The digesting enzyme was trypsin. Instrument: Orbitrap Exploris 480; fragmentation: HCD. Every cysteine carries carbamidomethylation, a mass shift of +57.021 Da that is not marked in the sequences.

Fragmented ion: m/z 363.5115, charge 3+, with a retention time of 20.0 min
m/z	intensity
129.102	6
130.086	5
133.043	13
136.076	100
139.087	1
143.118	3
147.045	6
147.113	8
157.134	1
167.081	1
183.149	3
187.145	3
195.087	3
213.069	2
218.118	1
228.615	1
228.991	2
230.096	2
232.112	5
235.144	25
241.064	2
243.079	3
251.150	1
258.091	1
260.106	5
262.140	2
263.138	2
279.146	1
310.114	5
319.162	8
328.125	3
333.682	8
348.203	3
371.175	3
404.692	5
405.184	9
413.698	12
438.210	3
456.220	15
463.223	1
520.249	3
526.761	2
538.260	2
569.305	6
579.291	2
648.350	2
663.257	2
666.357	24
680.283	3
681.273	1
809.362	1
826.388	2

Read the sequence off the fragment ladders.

The precursor sits at m/z 363.5115 with charge 3+, so the neutral mass is 1087.513 Da.

y series, reading in from the C-terminus, initial value water plus a proton (19.018):
y1 147.113: +128.095 = K
y2 262.140: +115.027 = D
y3 319.162: +57.022 = G
y4 456.220: +137.058 = H
y5 569.305: +113.085 = L/I
y6 666.357: +97.052 = P
y7 826.388: +160.031 = C(+57.02)
Last y ion to whole peptide (MH+): 262.13 = a gap that may be V + Y (this step gives no order)

Reading, N- to C-terminus: <262.13>CPLHGDK (unresolved stretches are given as masses). Mass does not tell L from I, so L stands for either.

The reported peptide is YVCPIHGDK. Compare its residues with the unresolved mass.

262.13 Da is YV, whose residues add up to 262.132.
Peptide mass: 1087.512 Da (calculated).

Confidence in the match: firm
Ion assignments:
* 129.102 = y1-H2O
* 130.086 = y1-NH3
* 133.043 = immonium C(cam)
* 136.076 = immonium Y
* 147.113 = y1
* 195.087 = internal-HG
* 228.615 = y4++
* 230.096 = internal-CP-CO
* 232.112 = internal-VC-CO
* 235.144 = a2
* 251.150 = internal-IH
* 258.091 = internal-CP
* 260.106 = internal-VC
* 262.140 = y2
* 263.138 = b2
* 310.114 = internal-HGD
* 319.162 = y3
* 333.682 = y6++
* 348.203 = internal-PIH
* 371.175 = internal-CPI
* 404.692 = y7-H2O++
* 405.184 = y7-NH3++
* 413.698 = y7++
* 438.210 = y4-H2O
* 456.220 = y4
* 520.249 = internal-PIHGD
* 569.305 = y5
* 648.350 = y6-H2O
* 666.357 = y6
* 826.388 = y7